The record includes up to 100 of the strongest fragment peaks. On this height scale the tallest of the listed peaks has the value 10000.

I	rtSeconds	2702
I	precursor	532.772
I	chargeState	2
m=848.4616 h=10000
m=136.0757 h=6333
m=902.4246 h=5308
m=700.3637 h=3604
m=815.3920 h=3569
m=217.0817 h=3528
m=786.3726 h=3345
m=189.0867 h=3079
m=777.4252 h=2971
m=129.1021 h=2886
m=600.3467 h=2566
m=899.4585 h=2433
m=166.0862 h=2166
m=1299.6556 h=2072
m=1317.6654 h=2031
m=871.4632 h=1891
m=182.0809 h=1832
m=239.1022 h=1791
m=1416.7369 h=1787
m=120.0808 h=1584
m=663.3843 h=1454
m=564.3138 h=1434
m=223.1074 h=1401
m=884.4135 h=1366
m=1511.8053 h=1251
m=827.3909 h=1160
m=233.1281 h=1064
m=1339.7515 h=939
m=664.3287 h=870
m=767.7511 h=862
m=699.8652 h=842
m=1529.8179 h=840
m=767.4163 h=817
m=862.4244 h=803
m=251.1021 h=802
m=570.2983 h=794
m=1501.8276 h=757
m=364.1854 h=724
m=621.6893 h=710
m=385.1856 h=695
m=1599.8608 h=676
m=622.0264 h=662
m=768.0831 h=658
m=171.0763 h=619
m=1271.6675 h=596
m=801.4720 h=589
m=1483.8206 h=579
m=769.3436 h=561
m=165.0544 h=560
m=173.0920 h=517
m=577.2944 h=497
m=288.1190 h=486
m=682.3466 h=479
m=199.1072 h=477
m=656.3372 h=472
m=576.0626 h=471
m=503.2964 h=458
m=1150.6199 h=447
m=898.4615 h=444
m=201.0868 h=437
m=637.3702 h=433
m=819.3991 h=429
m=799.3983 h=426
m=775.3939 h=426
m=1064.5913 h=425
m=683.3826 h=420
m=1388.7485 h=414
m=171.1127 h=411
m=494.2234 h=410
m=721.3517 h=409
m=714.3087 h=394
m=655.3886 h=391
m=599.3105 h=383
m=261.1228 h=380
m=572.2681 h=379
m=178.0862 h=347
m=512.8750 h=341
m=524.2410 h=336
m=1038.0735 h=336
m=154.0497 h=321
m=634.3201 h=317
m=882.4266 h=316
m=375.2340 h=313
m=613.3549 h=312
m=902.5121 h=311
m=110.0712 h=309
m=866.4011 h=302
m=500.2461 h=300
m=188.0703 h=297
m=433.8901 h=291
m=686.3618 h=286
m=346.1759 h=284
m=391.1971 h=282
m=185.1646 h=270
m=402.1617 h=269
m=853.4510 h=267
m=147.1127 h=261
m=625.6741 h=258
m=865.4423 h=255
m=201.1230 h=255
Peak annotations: 120.08 -> immonium F; 166.09 -> y1; 189.09 -> a2; 217.08 -> b2; 288.12 -> b3; 402.16 -> b4; 564.31 -> y4; 663.38 -> y5; 769.34 -> b7-NH3; 777.43 -> y6; 786.37 -> b7; 848.46 -> y7; 871.46 -> a8; 882.43 -> b8-NH3; 899.46 -> b8
Putative IDs:
- SEANVREIF - very high
Elemental formula: C46H73N13O16; Share of listed intensity explained: 33%; Bonds covered: 6 of 8; Species: Homo sapiens
Likely interfering peptide: YSDKYGLGY (2+), giving 182.08 -> y1; 239.10 -> y2; 251.10 -> b2; 494.22 -> b4; 572.27 -> y5; 700.36 -> y6; 714.31 -> b6; 815.39 -> y7; 827.39 -> b7; 884.41 -> b8; 902.42 -> y8

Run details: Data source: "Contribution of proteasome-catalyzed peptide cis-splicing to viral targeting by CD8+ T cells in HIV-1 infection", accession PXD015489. Origin (species): Homo sapiens. The sample: strain: C8166; material: T cell line cells; treatment: uninfected; extract: HLA class I-bound peptides (W6/32 immunoprecipitation). Protease digestion: not performed. What were the spectra measured on? Orbitrap Fusion Lumos.